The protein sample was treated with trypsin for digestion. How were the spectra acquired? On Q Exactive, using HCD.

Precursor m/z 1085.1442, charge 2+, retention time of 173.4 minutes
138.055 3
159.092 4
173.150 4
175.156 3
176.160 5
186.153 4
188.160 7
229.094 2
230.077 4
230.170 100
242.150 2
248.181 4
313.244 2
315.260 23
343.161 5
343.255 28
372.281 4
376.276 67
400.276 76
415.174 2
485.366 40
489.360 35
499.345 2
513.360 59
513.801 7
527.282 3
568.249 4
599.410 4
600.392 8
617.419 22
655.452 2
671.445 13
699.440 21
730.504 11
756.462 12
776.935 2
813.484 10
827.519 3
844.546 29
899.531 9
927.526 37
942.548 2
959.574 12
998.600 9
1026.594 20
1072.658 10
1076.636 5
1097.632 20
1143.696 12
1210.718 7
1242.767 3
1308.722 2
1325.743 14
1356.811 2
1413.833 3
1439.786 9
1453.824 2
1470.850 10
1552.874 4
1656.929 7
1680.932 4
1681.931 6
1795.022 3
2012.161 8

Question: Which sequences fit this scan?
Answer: [TMT6plex]-LGIWGGNVALDNLQIK[TMT6plex]
Probability correct: 0.99
Alternative assignments: none

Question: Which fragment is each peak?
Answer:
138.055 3 ?
159.092 4 imm. W
173.150 4 ?
175.156 3 ?
176.160 5 ?
186.153 4 ?
188.160 7 ?
229.094 2 internal GGN
230.077 4 internal DN
230.170 100 cleaved tag
242.150 2 internal LQ
248.181 4 ?
313.244 2 ?
315.260 23 a1+
343.161 5 internal LDN
343.255 28 b1+
372.281 4 a2+
376.276 67 y1+
400.276 76 b2+
415.174 2 internal WGGN
485.366 40 a3+
489.360 35 y2+
499.345 2 ?
513.360 59 b3+
513.801 7 ?
527.282 3 ?
568.249 4 ?
599.410 4 y3-H2O+
600.392 8 y3-NH3+
617.419 22 y3+
655.452 2 ?
671.445 13 a4+
699.440 21 b4+
730.504 11 y4+
756.462 12 b5+
776.935 2 ?
813.484 10 b6+
827.519 3 y5-NH3+
844.546 29 y5+
899.531 9 a7+
927.526 37 b7+
942.548 2 y6-NH3+
959.574 12 y6+
998.600 9 a8+
1026.594 20 b8+
1072.658 10 y7+
1076.636 5 parent-NH3++
1097.632 20 b9+
1143.696 12 y8+
1210.718 7 b10+
1242.767 3 y9+
1308.722 2 b11-NH3+
1325.743 14 b11+
1356.811 2 y10+
1413.833 3 y11+
1439.786 9 b12+
1453.824 2 y12-NH3+
1470.850 10 y12+
1552.874 4 b13+
1656.929 7 y13+
1680.932 4 b14+
1681.931 6 b14+ iso1
1795.022 3 ?
2012.161 8 ?

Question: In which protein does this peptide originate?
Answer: Intermembrane lipid transfer protein VPS13C (VPS13C, Q709C8), residues 29 to 44.

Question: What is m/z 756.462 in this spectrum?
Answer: Ion: b5+. m/z: 756.462. Corresponds to the first 5 residues (LGIWG), charge 1+.

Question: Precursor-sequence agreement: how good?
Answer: Against the calculated m/z of 1085.1434, the error is +0.7 ppm.

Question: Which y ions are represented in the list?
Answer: y1, y2, y3, y4, y5, y6, y7, y8, y9, y10, y11, y12 and y13.